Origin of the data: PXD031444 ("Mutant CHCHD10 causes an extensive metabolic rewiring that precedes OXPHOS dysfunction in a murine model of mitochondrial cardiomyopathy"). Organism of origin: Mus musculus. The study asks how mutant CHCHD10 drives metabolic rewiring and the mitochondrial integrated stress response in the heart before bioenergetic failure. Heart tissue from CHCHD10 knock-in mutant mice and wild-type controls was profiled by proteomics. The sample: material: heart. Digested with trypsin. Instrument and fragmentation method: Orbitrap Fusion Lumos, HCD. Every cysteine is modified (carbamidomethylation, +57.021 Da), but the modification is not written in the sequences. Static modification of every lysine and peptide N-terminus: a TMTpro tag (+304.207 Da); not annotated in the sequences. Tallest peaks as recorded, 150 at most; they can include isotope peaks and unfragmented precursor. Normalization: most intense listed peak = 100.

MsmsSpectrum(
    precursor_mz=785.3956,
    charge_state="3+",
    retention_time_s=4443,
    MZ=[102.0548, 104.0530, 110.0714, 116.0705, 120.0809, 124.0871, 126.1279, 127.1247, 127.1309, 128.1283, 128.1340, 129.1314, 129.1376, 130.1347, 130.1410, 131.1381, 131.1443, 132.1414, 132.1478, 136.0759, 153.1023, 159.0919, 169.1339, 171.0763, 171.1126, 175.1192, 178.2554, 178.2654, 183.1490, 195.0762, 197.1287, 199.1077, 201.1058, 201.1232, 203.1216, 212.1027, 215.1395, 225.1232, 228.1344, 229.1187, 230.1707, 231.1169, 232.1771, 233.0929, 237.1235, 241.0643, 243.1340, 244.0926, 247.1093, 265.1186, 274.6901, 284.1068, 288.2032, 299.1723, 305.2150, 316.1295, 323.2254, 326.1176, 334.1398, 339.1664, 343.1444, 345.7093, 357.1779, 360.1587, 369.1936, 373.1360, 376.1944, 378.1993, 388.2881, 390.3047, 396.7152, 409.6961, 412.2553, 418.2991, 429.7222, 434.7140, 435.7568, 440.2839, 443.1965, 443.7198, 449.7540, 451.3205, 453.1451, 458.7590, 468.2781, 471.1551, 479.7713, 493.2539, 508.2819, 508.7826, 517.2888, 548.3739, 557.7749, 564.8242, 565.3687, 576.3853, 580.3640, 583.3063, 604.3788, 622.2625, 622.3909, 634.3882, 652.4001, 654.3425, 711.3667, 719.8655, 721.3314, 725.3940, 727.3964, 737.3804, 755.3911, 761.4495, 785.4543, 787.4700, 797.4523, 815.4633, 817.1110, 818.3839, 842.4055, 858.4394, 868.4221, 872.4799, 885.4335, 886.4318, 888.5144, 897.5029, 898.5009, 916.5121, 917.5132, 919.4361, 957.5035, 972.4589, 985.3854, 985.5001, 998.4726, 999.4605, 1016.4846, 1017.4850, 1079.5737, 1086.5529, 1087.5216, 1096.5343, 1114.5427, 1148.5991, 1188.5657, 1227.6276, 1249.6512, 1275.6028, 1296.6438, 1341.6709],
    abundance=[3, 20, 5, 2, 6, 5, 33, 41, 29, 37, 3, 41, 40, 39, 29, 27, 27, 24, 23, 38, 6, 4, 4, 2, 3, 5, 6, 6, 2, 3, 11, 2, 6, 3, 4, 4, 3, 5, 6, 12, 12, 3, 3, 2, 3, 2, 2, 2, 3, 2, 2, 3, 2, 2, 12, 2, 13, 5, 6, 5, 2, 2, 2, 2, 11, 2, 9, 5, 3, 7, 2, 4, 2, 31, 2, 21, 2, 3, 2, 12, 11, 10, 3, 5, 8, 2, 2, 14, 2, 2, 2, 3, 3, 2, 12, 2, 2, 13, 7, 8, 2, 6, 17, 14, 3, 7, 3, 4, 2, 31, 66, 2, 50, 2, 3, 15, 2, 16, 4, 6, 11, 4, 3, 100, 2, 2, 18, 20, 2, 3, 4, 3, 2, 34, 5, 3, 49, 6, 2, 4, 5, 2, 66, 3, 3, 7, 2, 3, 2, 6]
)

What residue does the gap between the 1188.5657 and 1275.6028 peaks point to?
The interval measures 87.0371 and matches serine (S), residue mass 87.0320.

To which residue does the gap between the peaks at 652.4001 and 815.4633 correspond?
A residue mass of 163.0633, that of tyrosine (Y), matches the observed gap of 163.0632.

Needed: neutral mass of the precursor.
2353.165 Da, which is the difference m/z − 1.00728 multiplied by 3.

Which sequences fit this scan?
LFSYTYSTAPTPVMDNSR
Posterior probability: 0.99

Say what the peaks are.
175.12: y1; 376.19: y3; 622.26: y5; 721.33: y6; 818.38: y7; 409.70: y7++; 919.44: y8; 1016.48: y9; 1087.52: y10; 1188.57: y11; 1275.60: y12; 418.30: b1; 565.37: b2; 652.40: b3; 815.46: b4; 916.51: b5; 1079.57: b6; 998.47: y9-H2O; 999.46: y9-NH3; 634.39: b3-H2O; 797.45: b4-H2O; 898.50: b5-H2O; 1148.60: b7-H2O; 1249.65: b8-H2O; 390.30: a1; 787.47: a4; 888.51: a5; 357.18: int STAP; 443.20: int PVMD; 104.05: imm(M); 120.08: imm(F); 136.08: imm(Y); 305.22: intact tag; 126.13: reporter ion; 127.12: reporter ion; 127.13: reporter ion; 128.13: reporter ion; 128.13: reporter ion; 129.13: reporter ion; 129.14: reporter ion; 130.13: reporter ion; 130.14: reporter ion; 131.14: reporter ion; 131.14: reporter ion; 132.14: reporter ion; 132.15: reporter ion; 917.51: b5 isotope; 1017.49: y9 isotope